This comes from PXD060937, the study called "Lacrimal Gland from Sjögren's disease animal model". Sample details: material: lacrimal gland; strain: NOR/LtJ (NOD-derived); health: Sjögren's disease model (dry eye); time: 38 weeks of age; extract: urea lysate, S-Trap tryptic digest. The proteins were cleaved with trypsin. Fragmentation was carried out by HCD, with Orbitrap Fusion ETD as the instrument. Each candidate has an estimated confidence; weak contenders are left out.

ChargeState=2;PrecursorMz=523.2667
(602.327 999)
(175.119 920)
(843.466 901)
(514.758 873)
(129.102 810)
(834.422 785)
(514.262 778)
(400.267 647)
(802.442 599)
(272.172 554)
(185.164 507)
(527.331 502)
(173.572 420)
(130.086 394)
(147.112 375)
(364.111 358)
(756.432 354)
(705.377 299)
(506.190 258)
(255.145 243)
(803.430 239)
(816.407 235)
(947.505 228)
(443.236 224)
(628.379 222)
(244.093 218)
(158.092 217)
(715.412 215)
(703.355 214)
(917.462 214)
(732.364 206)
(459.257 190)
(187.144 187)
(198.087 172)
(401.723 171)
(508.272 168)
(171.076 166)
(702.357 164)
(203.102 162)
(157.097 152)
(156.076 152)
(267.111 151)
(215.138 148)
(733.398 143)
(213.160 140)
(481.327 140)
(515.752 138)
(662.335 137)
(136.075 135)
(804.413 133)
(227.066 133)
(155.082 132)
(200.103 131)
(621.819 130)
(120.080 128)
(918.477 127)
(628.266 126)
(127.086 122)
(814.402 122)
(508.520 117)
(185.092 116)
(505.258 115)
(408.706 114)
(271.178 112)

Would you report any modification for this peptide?
No, nothing to report.

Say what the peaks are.
175.119 y1+
272.172 y2+
400.267 y3+
602.327 y5+
715.412 y6+
802.442 y7+
401.723 y7++
917.462 y8+
244.093 b2+
158.092 y1-NH3+
255.145 y2-NH3+
227.066 b2-NH3+
514.262 parent-H2O++
514.758 parent-NH3++

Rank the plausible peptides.
  QDSLSDKPR	0.99

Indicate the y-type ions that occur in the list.
y1, y2, y3, y5, y6, y7 and y8.

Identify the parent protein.
Serum paraoxonase/lactonase 3 (Pon3, Q62087), residues 307 to 315.

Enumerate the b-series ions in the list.
b2.